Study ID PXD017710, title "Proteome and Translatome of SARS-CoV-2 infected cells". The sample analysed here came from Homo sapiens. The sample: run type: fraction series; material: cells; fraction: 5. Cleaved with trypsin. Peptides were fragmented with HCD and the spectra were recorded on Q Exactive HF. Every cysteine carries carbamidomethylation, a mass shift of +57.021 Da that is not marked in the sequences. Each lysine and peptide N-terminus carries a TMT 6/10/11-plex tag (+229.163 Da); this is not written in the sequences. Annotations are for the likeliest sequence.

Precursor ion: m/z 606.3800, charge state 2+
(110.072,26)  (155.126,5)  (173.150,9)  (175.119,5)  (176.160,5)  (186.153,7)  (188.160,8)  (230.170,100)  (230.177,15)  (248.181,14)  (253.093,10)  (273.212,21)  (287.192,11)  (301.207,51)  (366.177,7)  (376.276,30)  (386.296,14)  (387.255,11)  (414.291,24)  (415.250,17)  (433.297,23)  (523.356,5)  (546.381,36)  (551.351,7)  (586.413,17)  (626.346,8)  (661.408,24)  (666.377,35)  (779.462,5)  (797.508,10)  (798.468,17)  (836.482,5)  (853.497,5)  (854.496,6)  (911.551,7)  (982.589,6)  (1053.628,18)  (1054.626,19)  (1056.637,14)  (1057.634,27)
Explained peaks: {"376.276": "y1+ +K", "433.297": "y2+ +G", "546.381": "y3+ +L", "661.408": "y4+ +D", "798.468": "y5+ +H", "911.551": "y6+ +I", "301.207": "b1+ +A", "414.291": "b2+ +I", "551.351": "b3+ +H", "666.377": "b4+ +D", "779.462": "b5+ +L", "836.482": "b6+ +G", "273.212": "a1+", "386.296": "a2+", "523.356": "a3+", "253.093": "int HD", "366.177": "int IHD", "110.072": "imm. H", "230.170": "cleaved tag"}
Match: AIHDLGK, very strong
PTMs: only the fixed ones; Elemental formula: C49[13C]8H96N12[15N]2O14; Precursor mass error: +1.2 ppm; Share of listed intensity explained: 65%; Cleavages seen: 6 of 6; Species: Homo sapiens; Observed mass: 1210.745 Da; Order not shown by the fragments: none